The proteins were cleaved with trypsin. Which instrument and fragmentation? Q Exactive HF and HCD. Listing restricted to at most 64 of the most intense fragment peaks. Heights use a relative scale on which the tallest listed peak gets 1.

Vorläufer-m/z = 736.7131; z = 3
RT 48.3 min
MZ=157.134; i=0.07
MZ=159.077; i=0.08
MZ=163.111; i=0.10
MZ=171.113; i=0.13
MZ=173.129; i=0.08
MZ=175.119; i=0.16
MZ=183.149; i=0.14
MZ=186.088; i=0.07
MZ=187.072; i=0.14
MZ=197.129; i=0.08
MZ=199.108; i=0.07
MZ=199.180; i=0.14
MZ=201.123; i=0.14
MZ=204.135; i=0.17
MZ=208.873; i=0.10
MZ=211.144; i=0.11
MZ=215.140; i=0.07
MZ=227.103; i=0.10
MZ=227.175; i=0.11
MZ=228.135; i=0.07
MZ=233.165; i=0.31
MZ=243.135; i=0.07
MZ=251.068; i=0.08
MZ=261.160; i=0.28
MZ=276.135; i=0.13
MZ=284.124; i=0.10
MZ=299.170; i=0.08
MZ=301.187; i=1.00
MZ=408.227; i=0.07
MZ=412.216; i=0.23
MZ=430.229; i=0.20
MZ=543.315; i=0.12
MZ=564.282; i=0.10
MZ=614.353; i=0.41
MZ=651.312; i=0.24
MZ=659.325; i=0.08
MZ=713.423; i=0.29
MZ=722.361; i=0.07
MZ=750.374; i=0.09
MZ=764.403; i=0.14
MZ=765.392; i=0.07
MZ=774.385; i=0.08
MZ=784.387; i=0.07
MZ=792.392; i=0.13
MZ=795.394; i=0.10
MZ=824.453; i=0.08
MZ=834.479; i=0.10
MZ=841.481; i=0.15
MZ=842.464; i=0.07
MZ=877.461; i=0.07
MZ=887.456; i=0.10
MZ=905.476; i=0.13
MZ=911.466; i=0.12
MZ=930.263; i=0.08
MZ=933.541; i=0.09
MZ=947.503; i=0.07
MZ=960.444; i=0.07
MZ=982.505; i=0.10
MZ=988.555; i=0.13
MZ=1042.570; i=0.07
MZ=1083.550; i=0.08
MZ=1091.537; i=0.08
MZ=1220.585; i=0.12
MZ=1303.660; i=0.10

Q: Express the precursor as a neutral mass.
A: 2207.117 Da = 3 × (m/z − 1.00728).

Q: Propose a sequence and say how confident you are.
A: LFFTGPEIGEEFQVAIEPGK, almost certain, 99%

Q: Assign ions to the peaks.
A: y2 +GK 204.135 | y3 +P 301.187 | y4 +E 430.229 | y5 +I 543.315 | y6 +A 614.353 | y7 +V 713.423 | y8 +Q 841.481 | y9 +F 988.555 | y12 +GEE 1303.660 | b2 +LF 261.160 | b3 +F 408.227 | b7 792.392 | b8 +I 905.476 | b10 +GE 1091.537 | b11 +E 1220.585 | y4-H2O 412.216 | y6-NH3++ 299.170 | y8-NH3 824.453 | b7-H2O 774.385 | b8-H2O 887.456 | a2 233.165 | a7 764.403 | int(TG) 159.077 | int(IG) 171.113 | int(GE) 187.072 | int(PE-CO) 199.108 | int(EI-CO) 215.140 | int(PE) 227.103 | int(QV) 228.135 | int(EI) 243.135 | int(FQ) 276.135 | int(GPE) 284.124

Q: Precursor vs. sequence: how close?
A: The calculated m/z comes out at 736.7123, for an error of +1.1 ppm.

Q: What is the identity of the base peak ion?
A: The ion at m/z 301.187 is y3, corresponding to the last 3 residues (PGK), charge 1+.